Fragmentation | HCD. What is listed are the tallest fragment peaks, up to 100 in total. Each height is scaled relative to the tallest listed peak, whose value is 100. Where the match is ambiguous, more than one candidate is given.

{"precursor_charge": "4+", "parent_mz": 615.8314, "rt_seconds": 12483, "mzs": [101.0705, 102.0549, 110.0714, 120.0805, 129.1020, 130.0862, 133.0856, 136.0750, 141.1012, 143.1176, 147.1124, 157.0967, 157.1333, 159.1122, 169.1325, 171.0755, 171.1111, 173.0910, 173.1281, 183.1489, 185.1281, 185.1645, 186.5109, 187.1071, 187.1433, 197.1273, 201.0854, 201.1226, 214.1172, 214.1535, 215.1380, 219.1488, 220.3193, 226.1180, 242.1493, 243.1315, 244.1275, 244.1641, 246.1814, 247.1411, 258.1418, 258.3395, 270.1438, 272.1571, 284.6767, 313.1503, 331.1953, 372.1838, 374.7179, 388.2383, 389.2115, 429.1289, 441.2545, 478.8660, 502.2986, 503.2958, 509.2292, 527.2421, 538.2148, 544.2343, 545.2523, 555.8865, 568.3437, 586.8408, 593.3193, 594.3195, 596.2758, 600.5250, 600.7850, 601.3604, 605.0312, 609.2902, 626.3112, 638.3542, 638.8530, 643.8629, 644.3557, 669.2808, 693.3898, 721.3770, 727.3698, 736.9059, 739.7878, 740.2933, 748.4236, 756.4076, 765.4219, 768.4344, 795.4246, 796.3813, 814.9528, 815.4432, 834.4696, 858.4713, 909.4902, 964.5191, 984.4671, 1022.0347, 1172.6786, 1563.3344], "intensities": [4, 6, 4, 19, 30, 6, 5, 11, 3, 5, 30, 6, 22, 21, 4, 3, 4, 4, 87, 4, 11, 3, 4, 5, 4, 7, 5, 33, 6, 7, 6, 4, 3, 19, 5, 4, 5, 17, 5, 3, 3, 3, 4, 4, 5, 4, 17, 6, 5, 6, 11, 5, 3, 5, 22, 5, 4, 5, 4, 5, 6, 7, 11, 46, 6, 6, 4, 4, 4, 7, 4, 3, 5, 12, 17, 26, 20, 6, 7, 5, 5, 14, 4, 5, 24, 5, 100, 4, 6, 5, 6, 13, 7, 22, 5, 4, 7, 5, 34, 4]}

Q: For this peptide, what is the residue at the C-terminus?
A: It is lysine (K).

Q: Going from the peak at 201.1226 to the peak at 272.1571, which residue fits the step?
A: For a gap of 71.0345, the match is alanine (A), with residue mass 71.0371.

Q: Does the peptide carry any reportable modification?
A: Nope.

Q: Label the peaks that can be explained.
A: 147.11 (y(1)+), 246.18 (y(2)+), 1172.68 (y(10)+), 586.84 (y(10)++), 643.86 (y(11)++), 693.39 (y(12)++), 736.91 (y(13)++), 765.42 (y(14)++), 814.95 (y(15)++), 858.47 (y(16)++), 201.12 (b(2)+), 272.16 (b(3)+), 545.25 (b(6)+), 129.10 (y(1)-H2O+), 130.09 (y(1)-NH3+), 756.41 (y(14)-H2O++), 1022.03 (y(20)-NH3++), 527.24 (b(6)-H2O+), 626.31 (b(7)-H2O+), 727.37 (b(8)-H2O+), 173.13 (a(2)+), 244.16 (a(3)+), 157.10 (int(VG)), 157.13 (int(LA-CO)), 159.11 (int(SV-CO)), 173.09 (int(AE-CO)), 185.13 (int(LA)), 187.11 (int(SV)), 201.09 (int(AE)), 214.12 (int(VN)), 226.12 (int(GSV-H2O)), 244.13 (int(GSV)), 102.05 (imm. E), 120.08 (imm. F)

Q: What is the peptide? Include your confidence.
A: SLAEGSVTSVGSVNPAENFRVLVK
Estimated confidence: confident
Lower-ranked matches: none

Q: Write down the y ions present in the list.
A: y1, y2, y10, y11, y12, y13, y14, y15 and y16.

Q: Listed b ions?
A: b2, b3 and b6.

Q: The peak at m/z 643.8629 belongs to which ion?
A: Ion: y(11)++. m/z: 643.8629. Corresponds to the last 11 residues (NPAENFRVLVK), charge 2+.